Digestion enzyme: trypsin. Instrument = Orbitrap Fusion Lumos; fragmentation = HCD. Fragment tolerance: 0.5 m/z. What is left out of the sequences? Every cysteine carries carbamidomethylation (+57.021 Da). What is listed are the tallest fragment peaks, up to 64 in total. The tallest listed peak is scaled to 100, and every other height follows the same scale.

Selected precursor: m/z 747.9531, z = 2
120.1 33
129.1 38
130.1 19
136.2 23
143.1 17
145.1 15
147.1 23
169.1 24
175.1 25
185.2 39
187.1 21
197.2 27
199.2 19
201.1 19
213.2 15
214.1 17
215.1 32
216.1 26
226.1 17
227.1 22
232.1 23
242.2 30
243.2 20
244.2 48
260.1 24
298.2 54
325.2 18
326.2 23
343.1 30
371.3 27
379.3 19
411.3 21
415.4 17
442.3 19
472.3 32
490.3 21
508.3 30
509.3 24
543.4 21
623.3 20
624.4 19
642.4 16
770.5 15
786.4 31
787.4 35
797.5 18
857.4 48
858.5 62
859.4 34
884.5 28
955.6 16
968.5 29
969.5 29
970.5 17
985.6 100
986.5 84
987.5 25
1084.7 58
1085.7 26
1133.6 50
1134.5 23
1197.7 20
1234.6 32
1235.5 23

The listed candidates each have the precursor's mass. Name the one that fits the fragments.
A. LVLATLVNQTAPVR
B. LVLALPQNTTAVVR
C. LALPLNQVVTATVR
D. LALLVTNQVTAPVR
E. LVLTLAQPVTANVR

Answer: D
b and y ions that find a matching peak: 7 for A, 4 for B, 6 for C, 13 for D and 6 for E.

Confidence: 99%
Peak assignments: 175.1 -> y_1; 185.2 -> b_2; 298.2 -> b_3; 371.3 -> y_3; 411.3 -> b_4; 442.3 -> y_4; 543.4 -> y_5; 642.4 -> y_6; 770.5 -> y_7; 884.5 -> y_8; 968.5 -> y_9-NH3; 985.6 -> y_9; 1084.7 -> y_10; 1085.7 -> y_10 M+1; 1197.7 -> y_11